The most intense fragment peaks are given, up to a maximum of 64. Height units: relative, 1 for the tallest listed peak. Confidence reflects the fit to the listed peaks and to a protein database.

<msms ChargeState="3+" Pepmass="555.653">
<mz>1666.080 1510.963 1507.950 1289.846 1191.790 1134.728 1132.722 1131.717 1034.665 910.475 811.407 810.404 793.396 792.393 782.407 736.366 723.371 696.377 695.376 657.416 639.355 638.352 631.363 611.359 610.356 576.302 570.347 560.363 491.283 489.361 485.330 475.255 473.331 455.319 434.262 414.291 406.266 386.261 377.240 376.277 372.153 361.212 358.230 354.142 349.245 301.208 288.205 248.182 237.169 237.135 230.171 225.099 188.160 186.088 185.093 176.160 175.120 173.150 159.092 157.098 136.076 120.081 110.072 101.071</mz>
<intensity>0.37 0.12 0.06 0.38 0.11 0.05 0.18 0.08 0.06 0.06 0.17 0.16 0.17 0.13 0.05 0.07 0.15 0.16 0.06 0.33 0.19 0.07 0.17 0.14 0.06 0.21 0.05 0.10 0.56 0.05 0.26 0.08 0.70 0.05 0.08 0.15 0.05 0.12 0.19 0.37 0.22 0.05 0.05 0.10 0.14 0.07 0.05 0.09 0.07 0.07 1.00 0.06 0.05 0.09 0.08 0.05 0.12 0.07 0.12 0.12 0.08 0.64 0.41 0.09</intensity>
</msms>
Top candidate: [+229.1629]-MNTFSVVPSPK[+229.1629]
Match confidence: 99%
Monoisotopic mass: 1663.9373 Da
Intensity explained: 41%
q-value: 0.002
Measured neutral mass: 1663.937 Da
Termini: one end was not made by the enzyme
Annotated peaks: 230.171 -> intact tag; 473.331 -> y2; 120.081 -> Imm-F; 376.277 -> y1; 657.416 -> y4; 576.302 -> b3; 811.407 -> b5 isotope; 810.404 -> b5; 723.371 -> b4; 792.393 -> b5-H2O; 560.363 -> y3; 475.255 -> b2; 237.169 -> y2 2+; 695.376 -> a4; 361.212 -> b1; 455.319 -> y2-H2O; 782.407 -> a5

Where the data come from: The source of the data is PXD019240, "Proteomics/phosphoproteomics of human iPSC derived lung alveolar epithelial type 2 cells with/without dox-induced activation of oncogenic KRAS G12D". Organism(s): Homo sapiens. Experimental condition: strain: iPSC line with NKX2-1 GFP and SFTPC tdTomato reporters; material: iPSC-derived alveolar epithelial type 2 cells; genotype: doxycycline-inducible KRAS G12D in AAVS1; extract: whole proteome; tmt mix: doxycycline vs vehicle. Cleaved with trypsin. The spectra were recorded on Q Exactive HF-X. The peak lists were processed by MaxQuant, which moves fragments of known charge to their 1+ m/z.